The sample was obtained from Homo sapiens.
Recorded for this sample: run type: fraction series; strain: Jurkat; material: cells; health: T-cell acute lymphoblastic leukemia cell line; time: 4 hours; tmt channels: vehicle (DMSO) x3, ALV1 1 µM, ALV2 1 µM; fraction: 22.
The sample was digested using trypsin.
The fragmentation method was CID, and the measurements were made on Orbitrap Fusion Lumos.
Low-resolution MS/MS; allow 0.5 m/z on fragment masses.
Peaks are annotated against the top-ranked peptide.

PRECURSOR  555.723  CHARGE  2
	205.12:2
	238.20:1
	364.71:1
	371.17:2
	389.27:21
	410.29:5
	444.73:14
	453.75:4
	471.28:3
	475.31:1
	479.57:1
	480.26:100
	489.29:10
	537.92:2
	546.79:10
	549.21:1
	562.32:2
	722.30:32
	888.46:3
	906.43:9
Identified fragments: 205.12: y2 | 371.17: y4-H2O | 389.27: y4 | 546.79: parent-H2O++ | 562.32: b3 | 722.30: b4 | 888.46: b6-H2O | 906.43: b6
Proposed sequence: (+229.16)-C(+57.02)GDC(+57.02)PSAD (fairly confident, 85%)
Modifications: a TMT 6/10/11-plex tag on the N-terminus, carbamidomethylation on C1 and carbamidomethylation on C4
Monoisotopic mass: 1109.4321 Da
Intensity explained: 36%
Bond coverage: 3 of 7
From protein: Elongator complex protein 1 (ELP1, O95163)
Residues: 453-460
Specificity: one end was not made by the enzyme
Residues the ladder does not order: C1-D3, P5-S6, A7-D8